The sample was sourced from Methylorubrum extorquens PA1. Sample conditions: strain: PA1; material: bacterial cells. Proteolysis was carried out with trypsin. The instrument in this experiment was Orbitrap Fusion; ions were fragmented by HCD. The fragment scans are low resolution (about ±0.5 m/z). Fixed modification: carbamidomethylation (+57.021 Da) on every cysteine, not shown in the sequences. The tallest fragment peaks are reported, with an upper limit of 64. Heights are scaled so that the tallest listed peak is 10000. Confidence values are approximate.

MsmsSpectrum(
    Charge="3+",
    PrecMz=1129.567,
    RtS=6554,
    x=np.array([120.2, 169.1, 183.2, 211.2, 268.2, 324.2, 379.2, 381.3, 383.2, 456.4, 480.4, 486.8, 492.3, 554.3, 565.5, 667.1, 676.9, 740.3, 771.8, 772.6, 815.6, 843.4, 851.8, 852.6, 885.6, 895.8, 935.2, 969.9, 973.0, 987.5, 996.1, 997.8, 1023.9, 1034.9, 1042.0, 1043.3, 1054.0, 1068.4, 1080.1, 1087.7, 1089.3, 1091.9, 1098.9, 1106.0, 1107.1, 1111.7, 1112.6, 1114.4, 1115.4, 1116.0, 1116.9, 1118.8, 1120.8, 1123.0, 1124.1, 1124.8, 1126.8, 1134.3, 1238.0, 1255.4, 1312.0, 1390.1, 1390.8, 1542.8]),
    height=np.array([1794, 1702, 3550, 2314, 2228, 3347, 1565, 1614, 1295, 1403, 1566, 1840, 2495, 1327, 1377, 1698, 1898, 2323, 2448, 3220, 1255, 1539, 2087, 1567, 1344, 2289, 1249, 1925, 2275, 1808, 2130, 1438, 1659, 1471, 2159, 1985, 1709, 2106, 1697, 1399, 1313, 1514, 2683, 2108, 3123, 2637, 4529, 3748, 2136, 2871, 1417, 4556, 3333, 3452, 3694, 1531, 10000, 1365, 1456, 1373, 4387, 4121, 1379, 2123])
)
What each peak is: 120.2 = immonium F, 169.1 = b2-H2O, 268.2 = b3-H2O, 383.2 = b4, 486.8 = y10²⁺, 554.3 = y6, 771.8 = y16²⁺, 851.8 = y17²⁺, 885.6 = y9, 973.0 = y19-H2O²⁺, 1034.9 = y30³⁺, 1068.4 = y21²⁺, 1114.4 = y12, 1115.4 = y12+i, 1255.4 = y24²⁺, 1312.0 = y25²⁺, 1390.1 = y27²⁺, 1542.8 = y16 or b30²⁺
Call: VSVPILGVIENMATFICPNCGAASAIFGHGGAR
Match probability: 90%
Modified residues: only the fixed ones
Formula: C148H236N42O43S3
Monoisotopic mass: 3385.6734 Da
Intensity explained: 27%
Observed mass: 3385.679 Da
Stretches of unproven order: V1-V3, G7-V8, E10-M12, A13-I16, P18-G21, A25-F27, G28-R33